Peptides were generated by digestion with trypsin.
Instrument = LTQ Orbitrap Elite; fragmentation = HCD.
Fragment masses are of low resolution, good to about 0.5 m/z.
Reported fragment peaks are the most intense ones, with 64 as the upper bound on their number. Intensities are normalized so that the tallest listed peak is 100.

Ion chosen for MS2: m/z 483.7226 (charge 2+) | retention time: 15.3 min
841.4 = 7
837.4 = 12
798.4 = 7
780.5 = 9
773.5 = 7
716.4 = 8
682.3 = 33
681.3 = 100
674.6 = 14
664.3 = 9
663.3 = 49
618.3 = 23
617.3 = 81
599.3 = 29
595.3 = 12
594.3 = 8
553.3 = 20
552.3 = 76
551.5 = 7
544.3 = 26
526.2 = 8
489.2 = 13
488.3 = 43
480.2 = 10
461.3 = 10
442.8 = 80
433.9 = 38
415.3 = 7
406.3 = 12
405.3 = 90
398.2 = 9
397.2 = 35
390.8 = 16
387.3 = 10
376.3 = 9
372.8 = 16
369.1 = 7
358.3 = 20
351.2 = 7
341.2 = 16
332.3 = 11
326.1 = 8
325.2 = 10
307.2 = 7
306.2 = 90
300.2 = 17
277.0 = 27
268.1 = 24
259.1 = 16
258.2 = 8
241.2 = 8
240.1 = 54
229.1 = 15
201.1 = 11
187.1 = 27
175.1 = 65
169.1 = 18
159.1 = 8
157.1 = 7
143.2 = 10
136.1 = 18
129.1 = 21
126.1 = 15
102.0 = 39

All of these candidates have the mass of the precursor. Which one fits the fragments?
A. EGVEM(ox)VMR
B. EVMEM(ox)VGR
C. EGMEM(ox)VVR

Answer: A
Number of matched b and y ions: 12 for A, 4 for B and 8 for C.

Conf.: 0.99
Labelled peaks: 175.1 = y1, 306.2 = y2, 405.3 = y3, 552.3 = y4, 681.3 = y5, 341.2 = y5++, 780.5 = y6, 390.8 = y6++, 837.4 = y7, 187.1 = b2, 415.3 = b4, 157.1 = y1-H2O, 387.3 = y3-H2O, 169.1 = b2-H2O, 268.1 = b3-H2O, 397.2 = b4-H2O, 544.3 = b5-H2O, 102.0 = a1, 159.1 = a2, 258.2 = a3, 398.2 = b4-H2O isotope, 406.3 = y3 isotope, 553.3 = y4 isotope, 682.3 = y5 isotope